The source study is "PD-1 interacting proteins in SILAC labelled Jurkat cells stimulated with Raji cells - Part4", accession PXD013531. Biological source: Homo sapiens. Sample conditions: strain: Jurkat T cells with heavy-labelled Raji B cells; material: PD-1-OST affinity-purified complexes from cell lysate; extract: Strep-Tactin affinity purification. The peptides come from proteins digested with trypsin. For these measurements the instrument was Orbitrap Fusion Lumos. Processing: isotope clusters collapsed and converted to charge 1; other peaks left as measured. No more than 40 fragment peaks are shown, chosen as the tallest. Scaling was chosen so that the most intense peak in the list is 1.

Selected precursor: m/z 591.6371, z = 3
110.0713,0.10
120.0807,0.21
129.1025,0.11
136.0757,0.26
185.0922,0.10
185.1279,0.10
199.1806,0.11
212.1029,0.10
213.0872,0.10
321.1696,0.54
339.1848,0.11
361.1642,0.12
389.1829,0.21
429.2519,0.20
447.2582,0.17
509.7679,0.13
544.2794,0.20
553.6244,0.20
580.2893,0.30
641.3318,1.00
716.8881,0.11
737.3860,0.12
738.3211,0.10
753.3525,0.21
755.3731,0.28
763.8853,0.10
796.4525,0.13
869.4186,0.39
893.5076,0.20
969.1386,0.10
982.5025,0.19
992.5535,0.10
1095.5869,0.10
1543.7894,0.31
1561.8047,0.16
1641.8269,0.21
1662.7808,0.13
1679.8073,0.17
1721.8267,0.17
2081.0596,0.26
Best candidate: NPEISHLLNNPDIMR(+10)
Assignment confidence: very high, 99%
Alternatives: n/a
Molecular formula: C69[13C]6H123N19[15N]4O24S | Monoisotopic mass: 1771.8915 Da | Mass error: -1.1 ppm | Bond coverage: 11 of 14 | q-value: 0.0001 | Protein match: Ubiquilin-2 (UBQLN2, Q9UHD9) | Species: Homo sapiens | Precursor neutral mass: 1771.889 Da | Order taken from the database: I4-H6, I13-M14
Marked peaks:
ion	m/z
immonium H	110.0713
int. PD-CO	185.0922
y1	185.1279
b2	212.1029
int. PD	213.0872
y5++	321.1696
y3	429.2519
b9++	509.7679
y4	544.2794
y14+++	553.6244
y5	641.3318
y12++	716.8881
y6	755.3731
y7	869.4186
y8	982.5025
y9	1095.5869
y13-H2O	1543.7894
y13	1561.8047
y14-NH3	1641.8269